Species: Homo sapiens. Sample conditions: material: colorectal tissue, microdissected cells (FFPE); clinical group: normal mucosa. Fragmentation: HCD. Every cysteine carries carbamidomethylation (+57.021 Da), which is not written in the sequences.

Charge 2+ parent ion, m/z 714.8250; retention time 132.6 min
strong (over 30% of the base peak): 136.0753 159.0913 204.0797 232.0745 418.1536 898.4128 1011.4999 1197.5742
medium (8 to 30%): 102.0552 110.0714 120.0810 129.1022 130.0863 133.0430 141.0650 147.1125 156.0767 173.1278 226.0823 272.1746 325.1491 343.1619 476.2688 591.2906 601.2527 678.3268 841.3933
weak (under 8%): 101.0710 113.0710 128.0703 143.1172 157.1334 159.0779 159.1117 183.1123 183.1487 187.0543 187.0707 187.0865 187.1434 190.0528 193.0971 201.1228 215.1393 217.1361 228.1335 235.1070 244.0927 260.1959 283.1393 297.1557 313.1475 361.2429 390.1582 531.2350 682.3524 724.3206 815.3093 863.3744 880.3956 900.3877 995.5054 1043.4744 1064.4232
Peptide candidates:
1. CAWLGYSDDTLK (confidence 99%)
PTMs: only the fixed ones | Backbone bonds with an ion: 10 of 11 | Neutral mass: 1427.635 Da
Peaks accounted for: y8 (898.4128) | b3 (418.1536) | b2 (232.0745) | a2 (204.0797) | y9 (1011.4999) | Imm-W (159.0913) | y10 (1197.5742) | Imm-Y (136.0753) | y1 (147.1125) | y1-H2O (129.1022) | y6 (678.3268) | y7 (841.3933) | a1 (133.0430) | y1-NH3 (130.0863) | y4 (476.2688) | y5 (591.2906) | b4 (531.2350) | y3 (361.2429) | a3 (390.1582) | int(TL-CO) (187.1434) | int(TL) (215.1393) | y2 (260.1959) | y8-H2O (880.3956)